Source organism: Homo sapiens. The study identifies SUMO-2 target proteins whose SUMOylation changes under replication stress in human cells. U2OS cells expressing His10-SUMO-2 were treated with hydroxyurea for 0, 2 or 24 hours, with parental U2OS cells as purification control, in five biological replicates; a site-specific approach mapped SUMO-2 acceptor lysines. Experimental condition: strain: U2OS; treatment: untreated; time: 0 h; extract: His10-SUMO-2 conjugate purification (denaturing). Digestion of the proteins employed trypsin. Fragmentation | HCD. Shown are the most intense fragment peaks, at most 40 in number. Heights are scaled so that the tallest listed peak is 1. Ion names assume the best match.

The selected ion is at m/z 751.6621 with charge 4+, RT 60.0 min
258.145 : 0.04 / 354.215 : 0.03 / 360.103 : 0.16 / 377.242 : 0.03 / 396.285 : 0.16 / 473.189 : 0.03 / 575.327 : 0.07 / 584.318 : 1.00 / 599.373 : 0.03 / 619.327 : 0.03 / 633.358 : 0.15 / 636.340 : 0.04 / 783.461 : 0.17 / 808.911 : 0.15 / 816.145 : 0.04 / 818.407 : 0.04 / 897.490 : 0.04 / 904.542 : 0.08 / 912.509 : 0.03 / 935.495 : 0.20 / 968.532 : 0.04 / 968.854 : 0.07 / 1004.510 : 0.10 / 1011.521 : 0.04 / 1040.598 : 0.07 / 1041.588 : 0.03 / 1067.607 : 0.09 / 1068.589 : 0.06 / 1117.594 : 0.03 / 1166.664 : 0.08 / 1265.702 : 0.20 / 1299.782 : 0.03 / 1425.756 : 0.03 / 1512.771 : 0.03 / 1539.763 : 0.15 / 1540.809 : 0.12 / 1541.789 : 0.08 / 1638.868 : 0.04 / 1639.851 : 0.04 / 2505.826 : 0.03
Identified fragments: 258.145 (y2-H2O), 354.215 (PQK internal), 360.103 (DDE internal), 473.189 (DDEI internal), 599.373 (y5), 633.358 (y11++), 783.461 (y7), 912.509 (y8), 935.495 (y23+++), 968.532 (y24+++), 1040.598 (y9), 1166.664 (y19++), 1265.702 (y11), 1638.868 (b13)
Rank 1: VVDDEIYYFRKPIVPQKEPSPLLEK via the M+1 peak
Match confidence: good
Calculated monoisotopic mass: 3001.6165 Da
Intensity explained: 33%
Cleavages seen: 9 of 24
Protein match: Protein polybromo-1 (PBRM1, Q86U86)
Species: Homo sapiens
Observed mass: 3002.619 Da (M+1 peak)